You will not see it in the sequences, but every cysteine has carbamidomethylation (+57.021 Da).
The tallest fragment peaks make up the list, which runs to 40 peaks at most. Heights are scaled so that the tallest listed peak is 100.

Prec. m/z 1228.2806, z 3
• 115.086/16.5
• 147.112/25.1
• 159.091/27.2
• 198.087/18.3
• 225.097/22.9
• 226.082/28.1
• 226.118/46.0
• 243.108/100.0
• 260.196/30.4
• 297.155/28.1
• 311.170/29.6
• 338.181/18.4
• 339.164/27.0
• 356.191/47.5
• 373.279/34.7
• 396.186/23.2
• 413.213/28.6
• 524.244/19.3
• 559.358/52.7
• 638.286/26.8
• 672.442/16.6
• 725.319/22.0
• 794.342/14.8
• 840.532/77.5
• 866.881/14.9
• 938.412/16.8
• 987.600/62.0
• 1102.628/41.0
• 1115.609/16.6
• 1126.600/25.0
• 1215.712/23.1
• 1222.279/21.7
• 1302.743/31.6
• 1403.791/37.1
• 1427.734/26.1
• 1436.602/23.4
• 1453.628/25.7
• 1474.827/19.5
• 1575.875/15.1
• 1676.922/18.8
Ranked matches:
  QNIGQNSSPDIYNPQAGSITTATSLDFPALWLLK and a sodium ion in place of a proton (+21.982 Da), position not fixed by the fragments (90%)
Source protein: Glycinin G2 (GY2, P04405)
Position in protein: 313-346
Measured neutral mass: 3681.820 Da
Fragment ions: 147.112 = y1, 159.091 = imm. W, 225.097 = b2-H2O, 226.082 = b2-NH3, 226.118 = int(PQ), 243.108 = b2, 260.196 = y2, 297.155 = int(PQA), 338.181 = b3-H2O, 339.164 = b3-NH3, 356.191 = b3, 373.279 = y3, 396.186 = b4-NH3, 413.213 = b4, 524.244 = b5-NH3, 559.358 = y4, 638.286 = b6-NH3, 672.442 = y5, 725.319 = b7-NH3, 840.532 = y7, 987.600 = y8, 1102.628 = y9, 1115.609 = y21^2+, 1215.712 = y10, 1222.279 = p-H2O^3+, 1302.743 = y11, 1403.791 = y12, 1427.734 = y26^2+, 1436.602 = b13-NH3, 1453.628 = b13, 1474.827 = y13, 1575.875 = y14, 1676.922 = y15

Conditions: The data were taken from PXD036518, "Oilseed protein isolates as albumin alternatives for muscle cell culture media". Recorded for this sample: organism: Glycine max; material: soybean protein isolate; extract: alkaline extraction, acid precipitation, soluble at pH 7.2, ultrafiltration 3 kDa. Proteins were cut into peptides with trypsin. Spectra were acquired by HCD fragmentation; the instrument was Orbitrap Exploris 480.